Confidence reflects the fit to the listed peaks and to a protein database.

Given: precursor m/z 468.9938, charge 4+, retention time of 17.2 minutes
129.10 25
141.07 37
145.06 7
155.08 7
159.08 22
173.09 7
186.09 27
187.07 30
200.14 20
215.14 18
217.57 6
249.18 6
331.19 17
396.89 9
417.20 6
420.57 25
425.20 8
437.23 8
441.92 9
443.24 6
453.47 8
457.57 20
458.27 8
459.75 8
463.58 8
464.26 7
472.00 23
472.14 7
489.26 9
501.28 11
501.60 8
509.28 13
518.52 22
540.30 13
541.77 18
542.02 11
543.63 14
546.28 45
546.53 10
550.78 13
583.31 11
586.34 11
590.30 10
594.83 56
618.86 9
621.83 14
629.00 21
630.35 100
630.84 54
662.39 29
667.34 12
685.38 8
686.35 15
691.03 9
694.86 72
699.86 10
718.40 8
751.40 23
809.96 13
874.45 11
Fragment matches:
159.08 a2
187.07 b2
331.19 y6²⁺
396.89 y11³⁺
420.57 y12³⁺
459.75 y8²⁺
463.58 y13³⁺
501.28 y14³⁺
509.28 y9²⁺
594.83 y11²⁺
621.83 y12-NH3²⁺
630.35 y12²⁺
686.35 y13-NH3²⁺
694.86 y13²⁺
751.40 y14²⁺
Best hit: ADANLEAGNVKETRASRA (90%)
Protein: Fibrillin-1 (FBN1, P35555); Residues: 25-42; Organism: Homo sapiens; Stretches of unproven order: A1-D2, A3-N4, G8-N9, K11-E12, T13-A18

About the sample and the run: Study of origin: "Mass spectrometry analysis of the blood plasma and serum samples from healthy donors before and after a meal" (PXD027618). The sample is from Homo sapiens. Recorded for this sample: material: blood serum; clinical group: healthy; extract: endogenous peptides (below 10 kDa ultrafiltrate, C18 desalted). The peptides went into the measurement without being digested by a protease. Recorded on Q Exactive HF.